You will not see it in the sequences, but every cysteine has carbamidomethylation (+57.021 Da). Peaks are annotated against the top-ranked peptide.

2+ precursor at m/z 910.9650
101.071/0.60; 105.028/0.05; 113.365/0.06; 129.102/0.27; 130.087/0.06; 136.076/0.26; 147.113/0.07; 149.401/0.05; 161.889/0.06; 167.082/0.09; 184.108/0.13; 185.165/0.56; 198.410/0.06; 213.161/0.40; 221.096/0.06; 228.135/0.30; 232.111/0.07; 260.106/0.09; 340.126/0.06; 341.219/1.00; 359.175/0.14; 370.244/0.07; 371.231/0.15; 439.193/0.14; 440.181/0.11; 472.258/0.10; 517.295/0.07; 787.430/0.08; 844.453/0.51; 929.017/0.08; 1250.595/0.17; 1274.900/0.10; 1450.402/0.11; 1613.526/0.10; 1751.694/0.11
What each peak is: {"y(1) +K": 147.113, "y(4) +EQI": 517.295, "y(7) +GNV": 787.430, "y(8) +G": 844.453, "y(11) +DYQ": 1250.595, "b(2) +LV": 213.161, "b(3) +Q": 341.219, "b(4) +M": 472.258, "y(1)-H2O": 129.102, "y(1)-NH3": 130.087, "y(3)-H2O": 370.244, "y(3)-NH3": 371.231, "a(2)": 185.165, "int(VQ)": 228.135, "int(QM-CO)": 232.111, "int(QM)": 260.106, "int(VQM)": 359.175, "immonium Q": 101.071, "immonium Y": 136.076}
Peptide matches:
1. LVQMVDYQGGNVEQIK | 0.99
Elemental formula: C79H129N21O26S
Calculated mass: 1819.9138 Da
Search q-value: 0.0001
Residues the ladder does not order: L1-V2, D6-Q8, G10-V12, E13-I15

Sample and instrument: Recorded for this sample: material: cell pellet. The proteins had been digested by trypsin. Spectra from Q Exactive.